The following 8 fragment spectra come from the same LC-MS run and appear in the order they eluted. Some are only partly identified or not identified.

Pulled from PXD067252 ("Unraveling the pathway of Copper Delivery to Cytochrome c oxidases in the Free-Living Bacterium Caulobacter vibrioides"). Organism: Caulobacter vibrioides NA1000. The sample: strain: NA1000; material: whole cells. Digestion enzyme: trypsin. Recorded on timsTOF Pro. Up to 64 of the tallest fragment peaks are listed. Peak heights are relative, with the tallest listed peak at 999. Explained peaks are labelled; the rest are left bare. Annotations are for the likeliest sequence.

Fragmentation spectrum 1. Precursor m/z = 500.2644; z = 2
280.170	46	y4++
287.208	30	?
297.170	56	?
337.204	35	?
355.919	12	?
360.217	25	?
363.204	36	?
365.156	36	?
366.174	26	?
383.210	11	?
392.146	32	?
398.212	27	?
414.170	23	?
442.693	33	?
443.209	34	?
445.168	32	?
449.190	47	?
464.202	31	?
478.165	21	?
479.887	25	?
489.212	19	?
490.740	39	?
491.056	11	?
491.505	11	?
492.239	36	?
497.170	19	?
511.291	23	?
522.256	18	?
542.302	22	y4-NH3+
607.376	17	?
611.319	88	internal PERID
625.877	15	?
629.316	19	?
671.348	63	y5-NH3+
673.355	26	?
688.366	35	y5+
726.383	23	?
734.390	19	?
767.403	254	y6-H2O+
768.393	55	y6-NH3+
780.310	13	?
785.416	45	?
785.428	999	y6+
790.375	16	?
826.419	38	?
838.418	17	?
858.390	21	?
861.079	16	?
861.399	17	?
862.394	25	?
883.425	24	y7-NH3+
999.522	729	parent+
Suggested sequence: VDPERIDR (prob. 0.90)
Molecular formula: C41H70N14O15 | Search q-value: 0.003 | Measured neutral mass: 998.514 Da

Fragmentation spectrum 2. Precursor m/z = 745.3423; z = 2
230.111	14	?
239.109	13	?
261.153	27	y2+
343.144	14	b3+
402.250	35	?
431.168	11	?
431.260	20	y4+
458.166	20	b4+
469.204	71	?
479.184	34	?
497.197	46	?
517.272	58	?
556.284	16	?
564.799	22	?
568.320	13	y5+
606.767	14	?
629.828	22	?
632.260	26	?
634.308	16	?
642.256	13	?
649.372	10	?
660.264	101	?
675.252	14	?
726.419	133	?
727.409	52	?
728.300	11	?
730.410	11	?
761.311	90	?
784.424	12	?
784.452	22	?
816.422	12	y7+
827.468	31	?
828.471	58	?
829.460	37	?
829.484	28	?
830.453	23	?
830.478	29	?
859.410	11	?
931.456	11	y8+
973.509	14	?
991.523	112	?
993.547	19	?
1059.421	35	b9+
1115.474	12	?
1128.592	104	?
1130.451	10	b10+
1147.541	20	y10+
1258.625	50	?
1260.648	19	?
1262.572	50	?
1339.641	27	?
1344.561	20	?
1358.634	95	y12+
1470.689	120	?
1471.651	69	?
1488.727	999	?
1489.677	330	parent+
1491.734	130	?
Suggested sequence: MPNDTDFTHAVNK (prob. 0.90)
Molecular formula: C63H96N18O22S | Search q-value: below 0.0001 | Measured neutral mass: 1488.670 Da
Probable co-eluting peptide: TEEHYTPLNNIR (2+), giving 497.197: b4+, 660.264: b5+, 726.419: y6+, 761.311: b6+, 827.468: y7+

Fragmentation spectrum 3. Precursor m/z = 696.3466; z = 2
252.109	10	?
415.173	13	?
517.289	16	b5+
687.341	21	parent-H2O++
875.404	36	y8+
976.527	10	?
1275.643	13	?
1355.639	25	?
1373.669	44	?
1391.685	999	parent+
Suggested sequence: GFGVRPALGC(cam)SDR (prob. 0.60) or something else (prob. 0.40)
Measured neutral mass: 1390.679 Da

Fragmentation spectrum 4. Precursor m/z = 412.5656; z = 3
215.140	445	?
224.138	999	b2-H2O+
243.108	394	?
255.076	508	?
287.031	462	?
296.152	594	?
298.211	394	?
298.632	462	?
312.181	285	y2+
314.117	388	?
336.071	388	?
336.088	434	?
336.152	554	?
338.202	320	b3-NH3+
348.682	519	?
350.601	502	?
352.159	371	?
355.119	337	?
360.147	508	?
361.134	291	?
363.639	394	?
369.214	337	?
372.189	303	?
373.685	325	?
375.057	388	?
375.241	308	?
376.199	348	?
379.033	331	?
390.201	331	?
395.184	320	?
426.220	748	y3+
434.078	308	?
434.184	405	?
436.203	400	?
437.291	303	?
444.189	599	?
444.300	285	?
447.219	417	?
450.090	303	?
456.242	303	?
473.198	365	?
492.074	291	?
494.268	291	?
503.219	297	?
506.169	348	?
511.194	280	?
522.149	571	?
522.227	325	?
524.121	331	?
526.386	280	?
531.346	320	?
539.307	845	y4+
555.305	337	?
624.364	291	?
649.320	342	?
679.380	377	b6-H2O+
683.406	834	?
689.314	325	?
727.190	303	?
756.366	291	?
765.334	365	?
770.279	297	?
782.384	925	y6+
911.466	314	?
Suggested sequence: QLLVNELNHR (prob. 0.90)
Molecular formula: C53H90N18O16 | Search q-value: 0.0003 | Measured neutral mass: 1234.675 Da

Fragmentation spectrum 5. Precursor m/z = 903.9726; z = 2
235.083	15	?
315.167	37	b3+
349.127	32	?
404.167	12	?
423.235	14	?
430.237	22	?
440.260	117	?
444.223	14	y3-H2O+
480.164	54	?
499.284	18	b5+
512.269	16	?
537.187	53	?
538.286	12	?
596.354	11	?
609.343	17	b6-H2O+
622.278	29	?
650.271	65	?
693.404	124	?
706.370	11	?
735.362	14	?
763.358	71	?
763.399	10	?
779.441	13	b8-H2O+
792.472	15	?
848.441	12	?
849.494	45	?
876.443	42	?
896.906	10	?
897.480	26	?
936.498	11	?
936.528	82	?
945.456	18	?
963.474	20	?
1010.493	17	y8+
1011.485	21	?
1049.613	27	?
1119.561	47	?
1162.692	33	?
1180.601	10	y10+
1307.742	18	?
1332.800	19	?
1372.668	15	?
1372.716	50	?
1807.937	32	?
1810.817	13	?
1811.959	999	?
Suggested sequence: SLNLAQAVSINAYEWK (prob. 0.90)
Molecular formula: C82H127N21O25 | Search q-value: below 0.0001 | Measured neutral mass: 1805.931 Da

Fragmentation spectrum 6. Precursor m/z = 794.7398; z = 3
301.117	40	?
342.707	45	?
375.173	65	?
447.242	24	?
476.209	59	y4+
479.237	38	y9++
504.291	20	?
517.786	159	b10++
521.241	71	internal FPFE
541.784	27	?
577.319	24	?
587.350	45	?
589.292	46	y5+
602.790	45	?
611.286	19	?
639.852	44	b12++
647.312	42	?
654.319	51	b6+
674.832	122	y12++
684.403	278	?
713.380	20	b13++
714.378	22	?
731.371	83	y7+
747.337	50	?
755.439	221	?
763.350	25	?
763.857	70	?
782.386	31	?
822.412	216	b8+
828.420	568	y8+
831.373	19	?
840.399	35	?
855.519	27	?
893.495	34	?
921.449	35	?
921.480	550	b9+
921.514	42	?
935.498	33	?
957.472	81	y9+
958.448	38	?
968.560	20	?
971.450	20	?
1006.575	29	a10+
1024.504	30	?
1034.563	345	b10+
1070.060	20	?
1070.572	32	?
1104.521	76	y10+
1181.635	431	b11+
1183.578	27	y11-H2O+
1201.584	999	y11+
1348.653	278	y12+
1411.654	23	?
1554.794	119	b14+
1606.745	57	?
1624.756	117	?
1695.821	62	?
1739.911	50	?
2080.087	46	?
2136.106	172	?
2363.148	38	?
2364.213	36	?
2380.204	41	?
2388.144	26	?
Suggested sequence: GVERPDPAVIFPFEPAALEDGR (prob. 0.99)
Molecular formula: C108H164N28O33 | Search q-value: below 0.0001 | Measured neutral mass: 2381.198 Da

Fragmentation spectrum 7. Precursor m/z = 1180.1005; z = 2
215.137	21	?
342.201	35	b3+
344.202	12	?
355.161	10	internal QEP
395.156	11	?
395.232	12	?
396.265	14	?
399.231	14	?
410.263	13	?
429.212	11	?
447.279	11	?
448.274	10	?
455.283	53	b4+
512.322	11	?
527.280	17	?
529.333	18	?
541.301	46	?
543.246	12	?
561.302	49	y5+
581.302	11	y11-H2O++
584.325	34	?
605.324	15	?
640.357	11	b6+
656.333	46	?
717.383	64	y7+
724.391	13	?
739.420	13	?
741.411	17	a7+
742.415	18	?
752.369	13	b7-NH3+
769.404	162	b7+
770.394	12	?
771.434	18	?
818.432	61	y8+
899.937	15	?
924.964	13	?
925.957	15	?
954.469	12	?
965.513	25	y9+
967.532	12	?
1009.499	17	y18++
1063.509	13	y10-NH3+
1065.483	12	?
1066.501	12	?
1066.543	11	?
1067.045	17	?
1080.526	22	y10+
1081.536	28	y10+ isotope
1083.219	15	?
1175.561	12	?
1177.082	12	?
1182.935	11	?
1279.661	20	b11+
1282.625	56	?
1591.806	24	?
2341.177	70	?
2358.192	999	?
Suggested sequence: VEILGQEPWQVDFTGVDTVAR (prob. 0.90)
Molecular formula: C106H163N27O34 | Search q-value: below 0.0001 | Measured neutral mass: 2358.186 Da

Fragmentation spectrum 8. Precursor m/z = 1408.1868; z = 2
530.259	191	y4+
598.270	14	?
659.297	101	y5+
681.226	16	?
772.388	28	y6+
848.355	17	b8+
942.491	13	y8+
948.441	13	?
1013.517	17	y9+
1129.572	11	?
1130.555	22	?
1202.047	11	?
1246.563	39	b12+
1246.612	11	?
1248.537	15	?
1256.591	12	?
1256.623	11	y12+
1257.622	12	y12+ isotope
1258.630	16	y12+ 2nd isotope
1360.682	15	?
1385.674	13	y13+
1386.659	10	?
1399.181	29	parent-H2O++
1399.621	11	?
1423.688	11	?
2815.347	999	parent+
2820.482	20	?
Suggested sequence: NTSVTSEEVEAVLAEGADAGLIEPEER (prob. 0.90)
Molecular formula: C117H191N31O49 | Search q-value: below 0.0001 | Measured neutral mass: 2814.359 Da